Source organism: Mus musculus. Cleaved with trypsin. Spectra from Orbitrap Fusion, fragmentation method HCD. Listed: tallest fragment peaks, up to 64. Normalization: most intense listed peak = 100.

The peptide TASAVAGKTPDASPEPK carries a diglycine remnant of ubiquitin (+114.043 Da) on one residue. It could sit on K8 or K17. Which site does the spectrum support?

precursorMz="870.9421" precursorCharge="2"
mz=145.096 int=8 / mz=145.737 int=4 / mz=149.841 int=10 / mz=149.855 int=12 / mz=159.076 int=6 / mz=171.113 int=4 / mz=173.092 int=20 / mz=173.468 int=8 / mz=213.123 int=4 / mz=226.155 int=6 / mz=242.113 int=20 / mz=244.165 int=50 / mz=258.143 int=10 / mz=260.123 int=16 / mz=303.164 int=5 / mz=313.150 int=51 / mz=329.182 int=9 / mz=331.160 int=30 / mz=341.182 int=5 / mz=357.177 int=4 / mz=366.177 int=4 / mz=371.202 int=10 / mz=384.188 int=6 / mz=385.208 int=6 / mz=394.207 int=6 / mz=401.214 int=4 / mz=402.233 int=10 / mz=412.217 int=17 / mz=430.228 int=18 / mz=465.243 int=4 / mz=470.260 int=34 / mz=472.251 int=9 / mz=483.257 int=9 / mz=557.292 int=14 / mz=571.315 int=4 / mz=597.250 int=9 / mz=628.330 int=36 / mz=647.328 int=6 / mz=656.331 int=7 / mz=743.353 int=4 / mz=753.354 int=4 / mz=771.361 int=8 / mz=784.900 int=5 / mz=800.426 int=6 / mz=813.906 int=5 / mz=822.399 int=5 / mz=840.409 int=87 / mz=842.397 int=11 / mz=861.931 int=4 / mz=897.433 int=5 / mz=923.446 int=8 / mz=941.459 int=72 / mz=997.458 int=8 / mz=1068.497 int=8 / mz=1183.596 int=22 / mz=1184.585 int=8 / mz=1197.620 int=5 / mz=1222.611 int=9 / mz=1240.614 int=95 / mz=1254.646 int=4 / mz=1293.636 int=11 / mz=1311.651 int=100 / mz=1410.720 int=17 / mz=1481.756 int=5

A fit to y2 at 244.165, y8 at 840.409 and y9 at 941.459 is obtained with K8 and not with K17. It sits on K8: TASAVAGK(+114.04)TPDASPEPK.

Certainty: 0.99
Ion assignments:
y12	1311.65
y11	1240.61
y8	840.41
y9	941.46
b4-H2O	313.15
y2	244.17
y6	628.33
y4	470.26
b4	331.16
y10	1183.60
b3-H2O	242.11
b2	173.09
b5	430.23
b5-H2O	412.22
y13	1410.72
b3	260.12
y5	557.29
y12-H2O	1293.64
int(SAV)	258.14
a5	402.23
int(AGK(+114.04))	371.20
int(AGK(+114.04)T)	472.25
b6-H2O	483.26
int(PDASPE)	597.25
y11-H2O	1222.61
int(ASAV)	329.18
a2	145.10
y9-H2O	923.45
b12	1184.59
y12(2+)	656.33
b8	800.43
y2-H2O	226.16
y12-H2O(2+)	647.33
int(AS)	159.08
y14	1481.76
a4	303.16
y15(2+)	784.90
y8-H2O	822.40
int(GK(+114.04)T)	401.21
int(AV)	171.11
precursor-H2O(2+)	861.93
y7	743.35